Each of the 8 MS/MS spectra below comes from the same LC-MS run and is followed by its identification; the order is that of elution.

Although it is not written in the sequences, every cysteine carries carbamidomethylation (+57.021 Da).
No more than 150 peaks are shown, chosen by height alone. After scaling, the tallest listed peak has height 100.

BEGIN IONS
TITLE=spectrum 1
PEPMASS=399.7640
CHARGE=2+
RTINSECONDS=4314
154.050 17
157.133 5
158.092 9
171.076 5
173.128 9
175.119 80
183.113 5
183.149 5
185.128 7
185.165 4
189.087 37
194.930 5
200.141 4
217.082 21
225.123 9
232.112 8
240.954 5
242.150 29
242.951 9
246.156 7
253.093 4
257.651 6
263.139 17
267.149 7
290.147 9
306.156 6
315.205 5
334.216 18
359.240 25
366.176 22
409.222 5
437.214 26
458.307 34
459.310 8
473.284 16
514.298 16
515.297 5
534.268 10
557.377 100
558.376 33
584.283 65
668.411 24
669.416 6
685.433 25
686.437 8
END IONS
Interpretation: IQVVLAR
Assignment confidence: secure
Modifications: none | Share of listed intensity explained: 52% | Bonds covered: 6 of 6
Annotation: 157.13 is int. LA-CO; 158.09 is y1-NH3+; 175.12 is y1+; 185.13 is int. LA; 225.12 is b2-NH3+; 242.15 is b2+; 246.16 is y2+; 359.24 is y3+; 458.31 is y4+; 459.31 is y4+ M+1; 557.38 is y5+; 558.38 is y5+ M+1; 668.41 is y6-NH3+; 669.42 is y6-NH3+ M+1; 685.43 is y6+; 686.44 is y6+ M+1

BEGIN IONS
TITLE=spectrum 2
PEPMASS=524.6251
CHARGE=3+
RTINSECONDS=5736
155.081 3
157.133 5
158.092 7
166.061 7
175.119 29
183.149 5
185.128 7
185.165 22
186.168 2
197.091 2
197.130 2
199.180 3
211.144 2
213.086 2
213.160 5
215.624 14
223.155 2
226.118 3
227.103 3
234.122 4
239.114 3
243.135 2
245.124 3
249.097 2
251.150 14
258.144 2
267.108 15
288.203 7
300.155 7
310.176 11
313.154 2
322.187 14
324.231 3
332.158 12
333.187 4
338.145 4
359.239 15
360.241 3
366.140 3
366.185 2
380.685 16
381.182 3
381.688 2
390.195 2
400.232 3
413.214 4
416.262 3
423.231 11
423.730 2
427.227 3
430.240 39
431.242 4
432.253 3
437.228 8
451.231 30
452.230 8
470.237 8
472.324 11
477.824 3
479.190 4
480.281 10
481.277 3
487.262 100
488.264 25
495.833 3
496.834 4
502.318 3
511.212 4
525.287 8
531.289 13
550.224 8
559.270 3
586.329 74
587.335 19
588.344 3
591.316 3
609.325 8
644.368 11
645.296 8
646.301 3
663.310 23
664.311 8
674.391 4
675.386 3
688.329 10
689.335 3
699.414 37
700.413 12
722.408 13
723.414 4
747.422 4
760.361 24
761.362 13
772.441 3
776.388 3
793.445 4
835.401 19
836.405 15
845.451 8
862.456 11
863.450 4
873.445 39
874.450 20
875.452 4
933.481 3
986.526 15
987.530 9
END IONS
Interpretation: IAHEPDPLLVGPASR
Assignment confidence: secure
Modifications: none | Share of listed intensity explained: 69% | Bonds covered: 11 of 14
Annotation: 155.08 is int. GP; 157.13 is a2+; 158.09 is y1-NH3+; 175.12 is y1+; 183.15 is int. PL-CO; 185.13 is b2+; 185.17 is int. LV-CO; 186.17 is int. LV-CO M+1; 211.14 is int. PL; 213.09 is int. PD; 213.16 is int. LV; 215.62 is y4++; 226.12 is b4++; 227.10 is int. EP; 239.11 is int. HE-CO; 245.12 is y2-NH3+; 249.10 is int. HE-H2O; 267.11 is int. HE; 322.19 is b3+; 332.16 is b6++; 333.19 is y3+; 338.15 is int. AHE; 380.69 is b7++; 413.21 is y4-NH3+; 430.24 is y4+; 431.24 is y4+ M+1; 437.23 is b8++; 451.23 is b4+; 452.23 is b4+ M+1; 470.24 is y5-NH3+; 479.19 is int. HEPD; 487.26 is y5+; 488.26 is y5+ M+1; 586.33 is y6+; 587.34 is y6+ M+1; 588.34 is y6+ M+2; 645.30 is b6-H2O+; 646.30 is b6-H2O+ M+1; 663.31 is b6+; 664.31 is b6+ M+1; 699.41 is y7+; 700.41 is y7+ M+1; 760.36 is b7+; 761.36 is b7+ M+1; 845.45 is a8+; 873.45 is b8+; 874.45 is b8+ M+1; 875.45 is b8+ M+2; 986.53 is b9+; 987.53 is b9+ M+1

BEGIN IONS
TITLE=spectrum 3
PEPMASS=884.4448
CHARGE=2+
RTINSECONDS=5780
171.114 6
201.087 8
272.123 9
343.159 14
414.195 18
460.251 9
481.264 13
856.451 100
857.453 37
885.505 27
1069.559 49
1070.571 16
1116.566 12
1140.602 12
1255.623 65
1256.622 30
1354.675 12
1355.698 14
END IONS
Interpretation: AAAEAVDAGGVPLGEGEVR
Assignment confidence: probable
Modifications: none | Share of listed intensity explained: 85% | Bonds covered: 7 of 18
Annotation: 171.11 is int. AV; 201.09 is int. AE; 272.12 is int. AAE; 343.16 is b4+; 414.20 is b5+; 460.25 is y4+; 856.45 is y8+; 857.45 is y8+ M+1; 1069.56 is y11+; 1070.57 is y11+ M+1; 1140.60 is y12+; 1255.62 is y13+; 1256.62 is y13+ M+1; 1354.68 is y14+

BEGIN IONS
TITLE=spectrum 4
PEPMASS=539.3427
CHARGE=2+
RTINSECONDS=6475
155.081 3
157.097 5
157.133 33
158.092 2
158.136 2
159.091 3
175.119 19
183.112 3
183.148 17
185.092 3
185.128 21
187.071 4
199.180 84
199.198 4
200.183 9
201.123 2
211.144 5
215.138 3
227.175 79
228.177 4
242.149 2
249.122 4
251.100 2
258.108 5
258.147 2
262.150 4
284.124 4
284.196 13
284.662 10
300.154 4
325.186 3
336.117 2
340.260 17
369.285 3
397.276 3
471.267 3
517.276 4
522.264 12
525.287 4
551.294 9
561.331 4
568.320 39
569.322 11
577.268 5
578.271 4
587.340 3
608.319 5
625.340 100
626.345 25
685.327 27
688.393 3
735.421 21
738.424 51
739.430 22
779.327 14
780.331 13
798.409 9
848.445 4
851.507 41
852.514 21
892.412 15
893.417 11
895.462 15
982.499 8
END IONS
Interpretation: LIILGPPQAR
Assignment confidence: secure
Modifications: none | Share of listed intensity explained: 64% | Bonds covered: 6 of 9
Annotation: 155.08 is int. GP; 158.09 is y1-NH3+; 175.12 is y1+; 199.18 is a2+; 200.18 is a2+ M+1; 227.18 is b2+; 228.18 is b2+ M+1; 284.20 is int. ILG; 284.66 is y5++; 340.26 is b3+; 471.27 is y4+; 551.29 is y5-NH3+; 568.32 is y5+; 569.32 is y5+ M+1; 608.32 is y6-NH3+; 625.34 is y6+; 626.35 is y6+ M+1; 738.42 is y7+; 739.43 is y7+ M+1; 851.51 is y8+; 852.51 is y8+ M+1

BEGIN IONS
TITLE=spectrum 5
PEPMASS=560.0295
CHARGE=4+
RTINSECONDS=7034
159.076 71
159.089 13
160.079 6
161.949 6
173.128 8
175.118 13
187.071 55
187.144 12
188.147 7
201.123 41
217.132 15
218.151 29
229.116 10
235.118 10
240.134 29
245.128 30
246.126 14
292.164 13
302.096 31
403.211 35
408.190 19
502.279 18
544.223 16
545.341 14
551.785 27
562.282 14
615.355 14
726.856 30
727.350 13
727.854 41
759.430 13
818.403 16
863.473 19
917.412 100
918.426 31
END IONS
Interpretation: DADLEKLPFYKPEEGSAEAK
Assignment confidence: probable
Modifications: none | Share of listed intensity explained: 58% | Bonds covered: 7 of 19
Annotation: 159.08 is a2+; 160.08 is a2+ M+1; 187.07 is b2+; 201.12 is y2-NH3+; 217.13 is int. PF-CO; 218.15 is y2+; 229.12 is int. DL; 245.13 is int. PF; 292.16 is int. YK; 302.10 is b3+; 408.19 is int. PFY; 544.22 is b5+; 562.28 is y6+; 726.86 is y13++; 917.41 is y9+

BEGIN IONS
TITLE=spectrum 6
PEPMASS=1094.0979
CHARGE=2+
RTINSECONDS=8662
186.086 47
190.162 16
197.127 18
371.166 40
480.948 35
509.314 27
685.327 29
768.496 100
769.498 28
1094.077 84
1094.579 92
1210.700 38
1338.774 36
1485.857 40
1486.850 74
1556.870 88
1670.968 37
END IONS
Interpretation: NAGQFLAFQGDAAKPQAVLLK
Assignment confidence: probable
Modifications: none | Share of listed intensity explained: 54% | Bonds covered: 7 of 20
Annotation: 186.09 is b2+; 371.17 is b4+; 685.33 is b7-NH3+; 768.50 is y7+; 769.50 is y7+ M+1; 1210.70 is y12+; 1338.77 is y13+; 1485.86 is y14+; 1556.87 is y15+

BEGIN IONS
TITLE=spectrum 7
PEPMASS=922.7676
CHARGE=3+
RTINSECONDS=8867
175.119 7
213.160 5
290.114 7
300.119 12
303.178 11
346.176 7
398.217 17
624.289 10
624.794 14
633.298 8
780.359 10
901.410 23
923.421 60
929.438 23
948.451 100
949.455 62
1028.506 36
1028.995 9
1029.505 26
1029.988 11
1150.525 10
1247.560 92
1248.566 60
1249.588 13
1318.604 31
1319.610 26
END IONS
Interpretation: FLHVSTDEVYGSLAPSDPAFTENNR
Assignment confidence: probable
Modifications: none | Share of listed intensity explained: 79% | Bonds covered: 11 of 24
Annotation: 175.12 is y1+; 300.12 is int. PSD; 398.22 is b3+; 624.29 is y11++; 624.79 is b11++; 633.30 is y5+; 780.36 is y6+; 929.44 is b8+; 948.45 is y8+; 949.46 is y8+ M+1; 1028.51 is b9+; 1029.51 is b9+ M+1; 1150.53 is y10+; 1247.56 is y11+; 1248.57 is y11+ M+1; 1318.60 is y12+; 1319.61 is y12+ M+1

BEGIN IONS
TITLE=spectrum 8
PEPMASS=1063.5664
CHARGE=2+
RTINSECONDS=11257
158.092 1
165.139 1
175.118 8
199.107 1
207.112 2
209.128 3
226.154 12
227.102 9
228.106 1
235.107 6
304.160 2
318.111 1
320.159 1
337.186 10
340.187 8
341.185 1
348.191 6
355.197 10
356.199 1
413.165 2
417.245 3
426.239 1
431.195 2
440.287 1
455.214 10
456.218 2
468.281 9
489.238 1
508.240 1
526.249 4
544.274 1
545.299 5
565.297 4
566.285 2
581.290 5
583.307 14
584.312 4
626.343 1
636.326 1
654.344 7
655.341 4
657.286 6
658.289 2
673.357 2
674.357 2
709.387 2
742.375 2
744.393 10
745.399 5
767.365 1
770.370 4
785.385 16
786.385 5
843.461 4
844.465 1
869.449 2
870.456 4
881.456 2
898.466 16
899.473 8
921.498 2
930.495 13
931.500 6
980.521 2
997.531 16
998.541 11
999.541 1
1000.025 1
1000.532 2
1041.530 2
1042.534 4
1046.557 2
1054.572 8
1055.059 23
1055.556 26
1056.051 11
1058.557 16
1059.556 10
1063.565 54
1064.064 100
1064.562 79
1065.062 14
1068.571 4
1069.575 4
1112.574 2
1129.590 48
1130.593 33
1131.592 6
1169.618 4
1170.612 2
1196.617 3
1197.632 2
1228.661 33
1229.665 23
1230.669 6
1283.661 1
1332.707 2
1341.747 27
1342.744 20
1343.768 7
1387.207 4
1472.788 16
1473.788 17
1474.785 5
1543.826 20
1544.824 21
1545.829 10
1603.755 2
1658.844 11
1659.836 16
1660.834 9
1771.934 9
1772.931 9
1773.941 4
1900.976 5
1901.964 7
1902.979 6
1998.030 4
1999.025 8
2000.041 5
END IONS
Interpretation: KPELDAMLVAQSVAQQLER
Assignment confidence: secure
Modifications: none | Share of listed intensity explained: 92% | Bonds covered: 18 of 18
Annotation: 158.09 is y1-NH3+; 175.12 is y1+; 199.11 is int. PE-CO; 209.13 is b2-NH3+; 226.15 is b2+; 227.10 is int. PE; 228.11 is int. PE M+1; 304.16 is y2+; 318.11 is int. DAM; 337.19 is b3-H2O+; 340.19 is int. PEL; 355.20 is b3+; 356.20 is b3+ M+1; 417.25 is y3+; 431.20 is int. LDAM; 440.29 is a4+; 455.21 is int. PELD; 456.22 is int. PELD M+1; 468.28 is b4+; 526.25 is int. PELDA; 545.30 is y4+; 565.30 is y10++; 566.29 is b5-NH3+; 583.31 is b5+; 584.31 is b5+ M+1; 636.33 is b6-H2O+; 654.34 is b6+; 655.34 is b6+ M+1; 657.29 is int. PELDAM; 658.29 is int. PELDAM M+1; 673.36 is y5+; 674.36 is y5+ M+1; 744.39 is y6+; 745.40 is y6+ M+1; 767.37 is b7-H2O+; 785.39 is b7+; 786.39 is b7+ M+1; 843.46 is y7+; 844.47 is y7+ M+1; 898.47 is b8+; 899.47 is b8+ M+1; 930.50 is y8+; 931.50 is y8+ M+1; 997.53 is b9+; 998.54 is b9+ M+1; 999.54 is b9+ M+2; 1041.53 is y9-NH3+; 1055.06 is precursor-NH3++; 1055.56 is precursor-NH3++ M+1; 1056.05 is precursor-NH3++ M+2; 1058.56 is y9+; 1059.56 is y9+ M+1; 1063.57 is precursor++; 1064.06 is precursor++ M+1; 1064.56 is precursor++ M+2; 1065.06 is precursor++ M+3; 1068.57 is b10+; 1069.58 is b10+ M+1; 1112.57 is y10-NH3+; 1129.59 is y10+; 1130.59 is y10+ M+1; 1131.59 is y10+ M+2; 1228.66 is y11+; 1229.67 is y11+ M+1; 1230.67 is y11+ M+2; 1283.66 is b12+; 1341.75 is y12+; 1342.74 is y12+ M+1; 1472.79 is y13+; 1473.79 is y13+ M+1; 1474.79 is y13+ M+2; 1543.83 is y14+; 1544.82 is y14+ M+1; 1545.83 is y14+ M+2; 1658.84 is y15+; 1659.84 is y15+ M+1; 1660.83 is y15+ M+2; 1771.93 is y16+; 1772.93 is y16+ M+1; 1773.94 is y16+ M+2; 1900.98 is y17+; 1901.96 is y17+ M+1; 1902.98 is y17+ M+2; 1998.03 is y18+; 1999.03 is y18+ M+1; 2000.04 is y18+ M+2

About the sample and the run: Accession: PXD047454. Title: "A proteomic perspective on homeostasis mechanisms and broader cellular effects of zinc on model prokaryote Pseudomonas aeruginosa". Material from Pseudomonas aeruginosa PAO1 was analysed. The sample: material: cells; medium: M9 minimal medium; time: 16 h (mid-log phase). The sample was digested using trypsin. Mass spectrometer used: Q Exactive.